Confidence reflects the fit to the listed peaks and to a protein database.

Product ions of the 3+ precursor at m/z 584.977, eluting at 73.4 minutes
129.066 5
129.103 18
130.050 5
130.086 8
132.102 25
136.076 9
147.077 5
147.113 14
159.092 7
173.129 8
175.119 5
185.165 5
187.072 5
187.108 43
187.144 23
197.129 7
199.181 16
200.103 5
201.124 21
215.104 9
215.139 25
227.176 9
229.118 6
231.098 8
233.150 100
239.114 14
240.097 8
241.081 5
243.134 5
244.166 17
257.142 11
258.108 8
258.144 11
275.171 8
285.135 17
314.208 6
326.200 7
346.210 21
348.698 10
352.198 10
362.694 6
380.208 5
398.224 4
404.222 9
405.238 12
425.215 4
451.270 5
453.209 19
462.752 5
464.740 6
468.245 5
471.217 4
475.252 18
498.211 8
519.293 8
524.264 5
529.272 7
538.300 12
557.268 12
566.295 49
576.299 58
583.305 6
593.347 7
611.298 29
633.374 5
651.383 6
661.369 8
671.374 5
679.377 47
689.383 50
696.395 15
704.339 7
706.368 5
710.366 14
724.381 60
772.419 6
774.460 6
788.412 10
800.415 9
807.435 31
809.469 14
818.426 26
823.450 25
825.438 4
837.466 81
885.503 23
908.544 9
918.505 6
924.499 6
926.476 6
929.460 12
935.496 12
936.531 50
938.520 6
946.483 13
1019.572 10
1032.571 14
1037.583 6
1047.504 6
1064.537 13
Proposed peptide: N(deam)VTHLLQQELTEAQK
Posterior probability: 0.99
PTMs: deamidation on N1
Formula: C75H125N21O27
Calculated mass: 1751.9054 Da
Protein match: Bone marrow stromal antigen 2 (BST2, Q10589)
Protein's organism: Homo sapiens
Measured neutral mass: 1751.909 Da
Explained peaks: 129.10 y1-H2O; 130.09 y1-NH3; 147.11 y1; 187.11 a2; 215.10 b2; 258.14 y2-NH3; 275.17 y2; 346.21 y3; 352.20 int(THL); 404.22 b7^2+; 425.22 a4; 453.21 b4; 464.74 y8-H2O^2+; 475.25 y4; 524.26 b9-NH3^2+; 538.30 a5; 566.30 b5; 576.30 y5; 651.38 a6; 661.37 b6-H2O; 671.37 y6-H2O; 679.38 b6; 689.38 y6; 800.42 y7-H2O; 807.44 b7; 818.43 y7; 929.46 y8-NH3; 935.50 b8; 946.48 y8; 1047.50 b9-NH3; 1064.54 b9

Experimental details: In terms of species, the sample is from Homo sapiens. The sample: material: lung tissue; clinical group: adjacent non-malignant lung tissue; method: nanoLC-MS/MS, Q Exactive Plus, data-dependent, label-free. Proteolysis was carried out with trypsin. The peptide ions were fragmented by HCD.